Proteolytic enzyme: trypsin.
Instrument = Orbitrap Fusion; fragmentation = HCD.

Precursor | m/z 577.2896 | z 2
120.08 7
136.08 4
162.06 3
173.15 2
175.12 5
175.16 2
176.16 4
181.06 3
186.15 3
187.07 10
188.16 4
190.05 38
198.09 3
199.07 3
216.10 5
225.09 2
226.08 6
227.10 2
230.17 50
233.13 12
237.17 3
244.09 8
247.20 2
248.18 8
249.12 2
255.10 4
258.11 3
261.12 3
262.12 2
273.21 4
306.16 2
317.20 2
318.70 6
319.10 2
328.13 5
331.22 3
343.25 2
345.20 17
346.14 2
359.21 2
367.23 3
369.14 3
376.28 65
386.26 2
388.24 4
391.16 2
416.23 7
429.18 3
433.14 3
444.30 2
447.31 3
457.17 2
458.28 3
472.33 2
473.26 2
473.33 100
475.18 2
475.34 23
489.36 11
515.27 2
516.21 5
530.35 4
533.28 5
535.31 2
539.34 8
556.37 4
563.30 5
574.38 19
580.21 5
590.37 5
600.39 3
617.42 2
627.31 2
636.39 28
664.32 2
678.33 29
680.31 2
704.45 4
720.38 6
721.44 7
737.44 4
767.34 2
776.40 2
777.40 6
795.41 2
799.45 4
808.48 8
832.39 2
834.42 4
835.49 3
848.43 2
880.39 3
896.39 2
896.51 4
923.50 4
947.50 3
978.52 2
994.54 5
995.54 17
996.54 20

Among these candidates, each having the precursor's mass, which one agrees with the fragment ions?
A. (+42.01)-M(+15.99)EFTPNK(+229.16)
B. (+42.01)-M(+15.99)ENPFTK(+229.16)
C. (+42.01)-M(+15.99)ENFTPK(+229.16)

(+42.01)-M(+15.99)ENFTPK(+229.16), labeled C. Count the b and y ions that match: 4 for A, 6 for B and 9 for C.

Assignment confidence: 0.99
Annotated peaks: y1 +K(+229.16) at 376.28, y2 +P at 473.33, y3 +T at 574.38, y4 +F at 721.44, y5 +N at 835.49, b1 +(+42.01)-M(+15.99) at 190.05, b2 +E at 319.10, b3 +N at 433.14, b4 +F at 580.21, y3-H2O at 556.37, y6-NH3 at 947.50, b2-CH4SO at 255.10, b3-CH4SO at 369.14, b4-CH4SO at 516.21, a1 at 162.06, int. ENF at 391.16, imm F at 120.08, cleaved tag at 230.17